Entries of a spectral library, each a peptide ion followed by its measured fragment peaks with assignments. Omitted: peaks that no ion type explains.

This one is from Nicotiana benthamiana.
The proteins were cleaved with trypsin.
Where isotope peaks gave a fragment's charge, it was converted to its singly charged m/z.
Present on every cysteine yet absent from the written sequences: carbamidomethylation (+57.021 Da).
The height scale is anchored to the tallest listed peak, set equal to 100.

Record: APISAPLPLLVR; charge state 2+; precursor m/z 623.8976
- m/z:141.102 intensity:20 ion:a2
- m/z:169.097 intensity:34 ion:b2
- m/z:175.119 intensity:13 ion:y1
- m/z:183.149 intensity:12 ion:internal-PI-CO
- m/z:201.123 intensity:5 ion:internal-IS
- m/z:211.144 intensity:6 ion:internal-PI
- m/z:282.181 intensity:5 ion:b3
- m/z:298.176 intensity:10 ion:internal-PIS
- m/z:369.213 intensity:8 ion:b4
- m/z:422.239 intensity:9 ion:b5-H2O
- m/z:597.408 intensity:9 ion:y5
- m/z:807.545 intensity:100 ion:y7
- m/z:878.582 intensity:13 ion:y8
- m/z:965.613 intensity:48 ion:y9
- m/z:1078.700 intensity:15 ion:y10
ID confidence: 0.99

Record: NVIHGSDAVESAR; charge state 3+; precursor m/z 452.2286
- m/z:102.055 intensity:10 ion:imm. E
- m/z:110.072 intensity:38 ion:imm. H
- m/z:158.092 intensity:9 ion:y1-NH3
- m/z:175.119 intensity:31 ion:y1
- m/z:186.124 intensity:36 ion:a2
- m/z:214.118 intensity:9 ion:b2
- m/z:251.150 intensity:10 ion:internal-IH
- m/z:333.188 intensity:43 ion:y3
- m/z:444.220 intensity:18 ion:y4-H2O
- m/z:462.230 intensity:100 ion:y4
- m/z:464.262 intensity:8 ion:b4
- m/z:561.298 intensity:19 ion:y5
- m/z:632.336 intensity:10 ion:y6
- m/z:723.342 intensity:27 ion:b7
- m/z:777.351 intensity:8 ion:b8-NH3
- m/z:794.379 intensity:40 ion:b8
- m/z:891.416 intensity:27 ion:y9
- m/z:1028.475 intensity:13 ion:y10
ID confidence: 0.99

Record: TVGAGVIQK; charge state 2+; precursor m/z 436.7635
- m/z:101.071 intensity:7 ion:imm. Q
- m/z:129.102 intensity:9 ion:y1-H2O
- m/z:130.086 intensity:2 ion:y1-NH3
- m/z:147.113 intensity:6 ion:y1
- m/z:173.128 intensity:100 ion:a2
- m/z:183.113 intensity:3 ion:b2-H2O
- m/z:201.123 intensity:50 ion:b2
- m/z:242.150 intensity:2 ion:internal-IQ
- m/z:257.161 intensity:9 ion:y2-H2O
- m/z:258.145 intensity:10 ion:b3
- m/z:275.171 intensity:10 ion:y2
- m/z:285.156 intensity:8 ion:internal-VGAG
- m/z:370.245 intensity:4 ion:y3-H2O
- m/z:388.255 intensity:8 ion:y3
- m/z:398.240 intensity:5 ion:internal-GVIQ
- m/z:544.345 intensity:4 ion:y5
- m/z:615.383 intensity:3 ion:y6
- m/z:672.404 intensity:64 ion:y7
ID confidence: 0.99